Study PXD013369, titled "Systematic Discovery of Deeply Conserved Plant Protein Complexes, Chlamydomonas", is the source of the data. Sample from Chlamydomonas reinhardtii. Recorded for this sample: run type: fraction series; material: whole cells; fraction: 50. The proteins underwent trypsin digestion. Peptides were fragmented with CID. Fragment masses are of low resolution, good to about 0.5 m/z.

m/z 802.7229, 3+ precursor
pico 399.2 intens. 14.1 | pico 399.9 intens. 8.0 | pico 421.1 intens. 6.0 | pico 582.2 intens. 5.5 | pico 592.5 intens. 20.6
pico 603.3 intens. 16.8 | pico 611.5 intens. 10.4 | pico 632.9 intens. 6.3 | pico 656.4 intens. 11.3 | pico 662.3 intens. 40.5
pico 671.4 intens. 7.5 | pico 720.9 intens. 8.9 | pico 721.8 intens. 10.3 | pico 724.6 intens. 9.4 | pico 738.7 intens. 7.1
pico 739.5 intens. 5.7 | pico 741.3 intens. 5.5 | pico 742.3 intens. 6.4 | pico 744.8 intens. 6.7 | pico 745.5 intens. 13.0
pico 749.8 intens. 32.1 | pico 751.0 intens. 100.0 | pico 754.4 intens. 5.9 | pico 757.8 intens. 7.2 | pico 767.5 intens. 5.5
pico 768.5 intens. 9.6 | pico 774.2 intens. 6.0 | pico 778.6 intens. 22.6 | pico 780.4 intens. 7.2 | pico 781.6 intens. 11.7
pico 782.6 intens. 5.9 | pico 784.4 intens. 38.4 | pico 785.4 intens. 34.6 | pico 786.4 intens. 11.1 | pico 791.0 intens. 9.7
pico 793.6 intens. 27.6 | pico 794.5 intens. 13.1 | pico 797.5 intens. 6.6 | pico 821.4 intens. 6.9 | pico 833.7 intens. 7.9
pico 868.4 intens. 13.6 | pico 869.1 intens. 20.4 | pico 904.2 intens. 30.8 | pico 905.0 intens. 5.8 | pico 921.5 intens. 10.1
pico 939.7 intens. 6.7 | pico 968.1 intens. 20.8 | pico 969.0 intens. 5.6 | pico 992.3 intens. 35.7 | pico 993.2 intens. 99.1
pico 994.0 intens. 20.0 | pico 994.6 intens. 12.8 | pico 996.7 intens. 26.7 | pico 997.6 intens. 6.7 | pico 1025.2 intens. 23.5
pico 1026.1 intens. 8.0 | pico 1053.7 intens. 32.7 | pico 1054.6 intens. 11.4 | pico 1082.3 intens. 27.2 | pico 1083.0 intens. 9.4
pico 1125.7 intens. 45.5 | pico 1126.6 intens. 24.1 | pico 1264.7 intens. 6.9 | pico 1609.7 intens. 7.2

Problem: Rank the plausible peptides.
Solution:
1. GVSGGGGGAAAEAQDQPAQPPPPPHR - 0.99

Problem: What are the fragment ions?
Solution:
  399.2 y7++
  582.2 b9-H2O
  603.3 y5
  611.5 y11++
  671.4 b10
  721.8 y23+++
  741.3 b18++
  742.3 b11
  751.0 y24+++
  768.5 y14++
  780.4 y7-NH3
  797.5 y7
  868.4 y16++
  904.2 y17++
  939.7 y18++
  968.1 y19++
  996.7 y20++ or y9
  1025.2 y21++
  1053.7 y22++
  1082.3 y23++
  1125.7 y24++
  1609.7 b19

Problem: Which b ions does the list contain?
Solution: b10, b11, b18 and b19.

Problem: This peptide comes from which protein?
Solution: Uncharacterized protein (CHLRE_06g291050v5, A0A2K3DQ94), residues 915 to 940.

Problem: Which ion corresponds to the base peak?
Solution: The ion observed at m/z 751.0 is y24+++. It represents the last 24 residues (SGGGGGAAAEAQDQPAQPPPPPHR), charge 3+.